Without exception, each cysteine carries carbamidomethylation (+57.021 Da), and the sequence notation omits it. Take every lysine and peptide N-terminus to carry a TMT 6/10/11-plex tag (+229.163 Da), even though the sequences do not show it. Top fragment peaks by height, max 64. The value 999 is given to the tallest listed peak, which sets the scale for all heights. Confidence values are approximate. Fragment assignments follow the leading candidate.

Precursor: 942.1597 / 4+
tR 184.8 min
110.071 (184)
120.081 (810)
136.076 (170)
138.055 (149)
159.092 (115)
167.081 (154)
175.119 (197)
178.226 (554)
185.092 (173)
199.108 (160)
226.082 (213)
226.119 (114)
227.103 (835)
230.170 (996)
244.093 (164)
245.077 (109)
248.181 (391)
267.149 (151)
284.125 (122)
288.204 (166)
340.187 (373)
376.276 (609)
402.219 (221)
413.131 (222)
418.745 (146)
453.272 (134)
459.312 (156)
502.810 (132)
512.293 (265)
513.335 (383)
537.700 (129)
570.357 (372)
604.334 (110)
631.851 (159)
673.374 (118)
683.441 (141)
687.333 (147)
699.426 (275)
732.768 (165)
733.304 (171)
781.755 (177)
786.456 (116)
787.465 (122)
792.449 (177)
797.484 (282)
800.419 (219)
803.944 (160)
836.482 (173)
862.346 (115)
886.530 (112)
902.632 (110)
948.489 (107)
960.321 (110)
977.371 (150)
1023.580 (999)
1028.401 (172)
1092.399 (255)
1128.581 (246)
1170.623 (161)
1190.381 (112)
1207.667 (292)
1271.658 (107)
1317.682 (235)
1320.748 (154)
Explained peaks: y1 = 376.276, y2 = 513.335, y3 = 570.357, y4 = 683.441, y5 = 797.484, y7 = 1023.580, y7^2 = 512.293, y8 = 1170.623, y9 = 1271.658, b2 = 402.219, b6 = 960.321, b8 = 1190.381, y9-CH4SO = 1207.667, y10-CH4SO = 1320.748, b5-H3PO4 = 733.304, b6-H3PO4 = 862.346, b7-H3PO4 = 977.371, b8-H3PO4 = 1092.399, DAP internal = 284.125, PEI internal = 340.187, PEII internal = 453.272, Imm-H = 110.071, Imm-F = 120.081, intact tag = 230.170
Matches:
1. GDM(ox)S(ph)DEDDENEFFDAPEIITM(ox)PENLGHK (90%)
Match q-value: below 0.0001 | Protein's organism: Mus musculus | Measured neutral mass: 3764.610 Da | Stretches of unproven order: G1-D2, M3-E6, E9-I19, P22-E23

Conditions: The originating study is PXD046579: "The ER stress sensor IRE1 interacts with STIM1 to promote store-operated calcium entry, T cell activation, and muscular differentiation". Organism: Mus musculus. Recorded for this sample: strain: mouse embryonic fibroblasts; material: cells; medium: 25 mM glucose medium; extract: Fe-NTA phosphopeptide enrichment; mixed genotypes: IRE1 knockout and IRE1 knockout with IRE1-HA re-expression. Digestion was done with trypsin. These are HCD spectra acquired on Orbitrap Fusion Lumos.